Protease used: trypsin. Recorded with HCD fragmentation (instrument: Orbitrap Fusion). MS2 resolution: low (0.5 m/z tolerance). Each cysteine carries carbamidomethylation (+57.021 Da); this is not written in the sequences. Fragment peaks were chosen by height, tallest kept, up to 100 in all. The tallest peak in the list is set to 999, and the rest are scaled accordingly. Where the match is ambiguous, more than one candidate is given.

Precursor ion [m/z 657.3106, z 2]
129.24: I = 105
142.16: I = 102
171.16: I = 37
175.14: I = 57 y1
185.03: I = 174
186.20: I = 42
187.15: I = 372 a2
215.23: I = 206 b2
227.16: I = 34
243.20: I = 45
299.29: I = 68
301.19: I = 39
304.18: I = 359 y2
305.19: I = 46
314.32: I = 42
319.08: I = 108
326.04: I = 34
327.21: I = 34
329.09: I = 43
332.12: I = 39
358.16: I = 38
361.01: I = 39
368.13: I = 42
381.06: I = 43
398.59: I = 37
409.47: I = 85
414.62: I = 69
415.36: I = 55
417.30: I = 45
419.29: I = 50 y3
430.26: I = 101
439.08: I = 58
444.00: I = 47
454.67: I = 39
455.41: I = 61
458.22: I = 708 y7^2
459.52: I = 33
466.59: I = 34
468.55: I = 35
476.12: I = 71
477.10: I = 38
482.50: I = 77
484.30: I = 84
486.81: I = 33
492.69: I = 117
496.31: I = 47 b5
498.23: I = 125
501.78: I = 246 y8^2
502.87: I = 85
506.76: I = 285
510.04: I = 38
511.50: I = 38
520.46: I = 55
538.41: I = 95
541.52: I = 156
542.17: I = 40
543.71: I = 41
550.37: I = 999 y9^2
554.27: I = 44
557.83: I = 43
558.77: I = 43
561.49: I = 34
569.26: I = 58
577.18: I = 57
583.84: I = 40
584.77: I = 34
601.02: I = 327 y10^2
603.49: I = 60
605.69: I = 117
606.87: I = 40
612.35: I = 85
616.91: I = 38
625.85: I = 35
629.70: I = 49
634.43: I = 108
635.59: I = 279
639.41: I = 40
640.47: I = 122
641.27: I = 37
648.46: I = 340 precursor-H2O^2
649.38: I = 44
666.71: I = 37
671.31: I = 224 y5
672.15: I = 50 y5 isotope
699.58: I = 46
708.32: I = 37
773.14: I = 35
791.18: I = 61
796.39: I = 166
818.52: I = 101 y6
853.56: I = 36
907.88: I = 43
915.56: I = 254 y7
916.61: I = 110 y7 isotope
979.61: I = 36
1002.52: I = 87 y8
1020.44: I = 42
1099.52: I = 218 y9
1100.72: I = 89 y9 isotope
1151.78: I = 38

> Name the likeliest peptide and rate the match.
ITPSPFHDDER (99%)

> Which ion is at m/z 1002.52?
The peak at m/z 1002.52 is the ion y8, which here means the last 8 residues (SPFHDDER), charge 1+.

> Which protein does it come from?
5-aminolevulinate synthase (hemA, A0A1P8QV92), residues 423 to 433 (other genes whose proteins hold it: 1).

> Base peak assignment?
Ion: y9^2. m/z: 550.37. Corresponds to the last 9 residues (PSPFHDDER), charge 2+.

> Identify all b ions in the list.
b2 and b5.